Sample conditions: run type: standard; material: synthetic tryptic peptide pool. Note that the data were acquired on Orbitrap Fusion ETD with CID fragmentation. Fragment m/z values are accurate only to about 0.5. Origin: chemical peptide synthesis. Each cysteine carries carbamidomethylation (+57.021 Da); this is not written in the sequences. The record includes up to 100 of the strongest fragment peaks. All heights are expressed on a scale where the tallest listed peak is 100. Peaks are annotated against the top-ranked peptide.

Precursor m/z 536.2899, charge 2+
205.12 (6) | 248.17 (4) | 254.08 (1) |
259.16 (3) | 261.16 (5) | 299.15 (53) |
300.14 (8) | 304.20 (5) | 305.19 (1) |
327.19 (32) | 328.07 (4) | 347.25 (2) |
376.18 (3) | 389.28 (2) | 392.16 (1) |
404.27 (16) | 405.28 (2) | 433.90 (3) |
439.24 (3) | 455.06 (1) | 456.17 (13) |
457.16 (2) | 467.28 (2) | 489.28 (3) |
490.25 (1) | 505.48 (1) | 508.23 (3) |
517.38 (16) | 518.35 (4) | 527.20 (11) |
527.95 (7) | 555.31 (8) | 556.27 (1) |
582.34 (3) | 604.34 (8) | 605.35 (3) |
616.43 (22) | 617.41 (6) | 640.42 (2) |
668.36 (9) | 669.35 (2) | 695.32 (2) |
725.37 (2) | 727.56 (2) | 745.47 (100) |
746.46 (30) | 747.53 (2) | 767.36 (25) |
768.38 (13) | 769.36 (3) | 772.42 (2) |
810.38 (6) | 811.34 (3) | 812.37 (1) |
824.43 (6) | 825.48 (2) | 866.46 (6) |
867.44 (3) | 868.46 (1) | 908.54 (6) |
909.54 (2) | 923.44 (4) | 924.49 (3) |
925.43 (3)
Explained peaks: 248.17 -> y2, 347.25 -> y3, 404.27 -> y4, 517.38 -> y5, 259.16 -> y5++, 616.43 -> y6, 745.47 -> y7, 908.54 -> y8, 327.19 -> b2, 456.17 -> b3, 555.31 -> b4, 668.36 -> b5, 725.37 -> b6, 824.43 -> b7, 925.43 -> b8, 299.15 -> a2, 405.28 -> y4 isotope, 457.16 -> b3 isotope, 518.35 -> y5 isotope, 556.27 -> b4 isotope, 617.41 -> y6 isotope, 669.35 -> b5 isotope, 746.46 -> y7 isotope, 825.48 -> b7 isotope, 909.54 -> y8 isotope
Sequences that fit:
  YYEVLGVTK: almost certain, 99%
PTMs: none; Theoretical neutral mass: 1070.5648 Da; Bond coverage: 8 of 8; Observed mass: 1070.565 Da; Specificity: one end was not made by the enzyme; Order not shown by the fragments: none